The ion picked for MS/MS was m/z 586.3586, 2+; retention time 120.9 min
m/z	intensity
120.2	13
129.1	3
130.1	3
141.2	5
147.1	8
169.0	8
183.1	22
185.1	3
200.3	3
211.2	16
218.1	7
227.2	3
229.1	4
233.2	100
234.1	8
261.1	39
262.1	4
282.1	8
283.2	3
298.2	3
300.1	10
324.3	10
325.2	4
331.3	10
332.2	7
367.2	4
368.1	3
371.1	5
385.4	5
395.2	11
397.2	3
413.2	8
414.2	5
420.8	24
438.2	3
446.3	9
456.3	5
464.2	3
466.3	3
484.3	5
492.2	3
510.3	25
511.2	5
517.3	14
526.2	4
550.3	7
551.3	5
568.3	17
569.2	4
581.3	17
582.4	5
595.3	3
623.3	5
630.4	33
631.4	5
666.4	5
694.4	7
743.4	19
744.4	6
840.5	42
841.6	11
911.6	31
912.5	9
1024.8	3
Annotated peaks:
  233.2 a2
  840.5 y8
  261.1 b2
  630.4 y6
  911.6 y9
  420.8 y8++
  743.4 y7
  517.3 y5
  331.3 y3
  446.3 y4
  912.5 y9 isotope
  147.1 y1
  218.1 y2
  332.2 b3
  744.4 y7 isotope
  456.3 y9++
  631.4 y6 isotope
  129.1 y1-H2O
  1024.8 y10
Likeliest peptide: FIAPILADIAK
Chance of being right: 0.99
Elemental formula: C57H94N12O14; Calculated monoisotopic mass: 1170.7012 Da; Matched intensity: 55%; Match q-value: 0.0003; Organism: Solanum lycopersicum; Measured neutral mass: 1170.703 Da

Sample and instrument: The sample was prepared from Solanum lycopersicum. Digestion: trypsin. MS/MS acquired on Orbitrap Exploris 480. Expect fragment mass errors of up to 0.5 m/z.